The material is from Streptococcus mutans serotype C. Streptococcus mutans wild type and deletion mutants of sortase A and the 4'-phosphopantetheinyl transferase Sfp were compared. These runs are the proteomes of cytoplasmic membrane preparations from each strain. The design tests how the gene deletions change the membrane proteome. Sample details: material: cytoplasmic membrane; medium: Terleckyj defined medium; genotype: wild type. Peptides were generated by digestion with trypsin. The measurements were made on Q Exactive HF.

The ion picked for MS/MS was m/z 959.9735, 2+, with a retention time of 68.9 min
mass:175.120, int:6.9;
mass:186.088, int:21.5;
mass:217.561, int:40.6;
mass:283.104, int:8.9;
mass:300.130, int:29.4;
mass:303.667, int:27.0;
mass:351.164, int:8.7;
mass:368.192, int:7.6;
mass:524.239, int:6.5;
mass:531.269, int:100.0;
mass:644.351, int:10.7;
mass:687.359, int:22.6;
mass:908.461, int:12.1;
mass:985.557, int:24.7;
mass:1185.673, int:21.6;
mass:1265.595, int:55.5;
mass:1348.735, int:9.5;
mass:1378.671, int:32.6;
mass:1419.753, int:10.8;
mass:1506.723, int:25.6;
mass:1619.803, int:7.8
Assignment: GNQIQIGGNETYIPVC[+57.0215]R (0.99)
Elemental formula: C81H131N25O27S
Precursor error: -2.2 ppm
Backbone bonds with an ion: 8 of 16
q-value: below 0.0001
Source protein: Thymidine kinase (tdk, Q8DU63)
Position in protein: 168-184
Taxon: Streptococcus mutans
Precursor neutral mass: 1917.932 Da
Order taken from the database: G1-Q3, G7-E10, T11-Y12, P14-C16
Explained peaks: {"y1+": 175.120, "b3-NH3+": 283.104, "b3+": 300.130, "b5-NH3+": 524.239, "y4+": 531.269, "y5+": 644.351, "y7+": 908.461, "y11+": 1265.595, "y12+": 1378.671, "y13+": 1506.723, "y14+": 1619.803}
Probable second peptide in the scan: GQLEAAYSLGIKPVNAMR (2+, m/z 959.52): b2+ 186.088, y6+ 687.359, y9+ 985.557, y11+ 1185.673, y12+ 1348.735